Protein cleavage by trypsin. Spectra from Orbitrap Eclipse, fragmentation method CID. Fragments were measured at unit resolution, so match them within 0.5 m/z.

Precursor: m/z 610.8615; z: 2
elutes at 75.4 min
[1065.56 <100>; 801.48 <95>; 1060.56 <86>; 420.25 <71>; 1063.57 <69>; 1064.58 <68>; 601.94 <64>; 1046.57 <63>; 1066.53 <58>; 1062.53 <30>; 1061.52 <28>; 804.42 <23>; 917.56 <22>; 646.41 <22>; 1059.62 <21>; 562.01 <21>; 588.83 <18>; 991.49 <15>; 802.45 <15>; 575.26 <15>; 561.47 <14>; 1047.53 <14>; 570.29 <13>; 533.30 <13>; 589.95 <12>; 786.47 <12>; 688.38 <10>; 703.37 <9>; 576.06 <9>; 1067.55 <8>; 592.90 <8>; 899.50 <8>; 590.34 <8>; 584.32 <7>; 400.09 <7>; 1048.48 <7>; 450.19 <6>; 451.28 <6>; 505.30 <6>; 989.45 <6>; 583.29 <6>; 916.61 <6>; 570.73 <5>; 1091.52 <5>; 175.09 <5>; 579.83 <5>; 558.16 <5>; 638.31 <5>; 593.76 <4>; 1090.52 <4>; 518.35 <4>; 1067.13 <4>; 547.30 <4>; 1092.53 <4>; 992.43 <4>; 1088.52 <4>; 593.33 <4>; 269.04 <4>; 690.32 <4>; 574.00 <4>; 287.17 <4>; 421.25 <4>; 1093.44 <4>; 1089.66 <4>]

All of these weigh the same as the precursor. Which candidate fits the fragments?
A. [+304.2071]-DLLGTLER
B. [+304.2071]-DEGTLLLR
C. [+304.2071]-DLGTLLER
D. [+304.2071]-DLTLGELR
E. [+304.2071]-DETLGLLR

Answer: A
b and y ion matches: 12 for A, 4 for B, 9 for C, 7 for D and 4 for E.

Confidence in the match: near certain, 99%
Labelled peaks: 175.09 is y1, 287.17 is y2-NH3, 420.25 is b1, 421.25 is b1 isotope, 505.30 is a2, 518.35 is y4, 533.30 is b2, 575.26 is y5, 601.94 is precursor-H2O²⁺, 646.41 is b3, 688.38 is y6, 703.37 is b4, 786.47 is b5-H2O, 801.48 is y7, 802.45 is y7 isotope, 804.42 is b5, 899.50 is b6-H2O, 917.56 is b6, 1046.57 is b7, 1047.53 is b7 isotope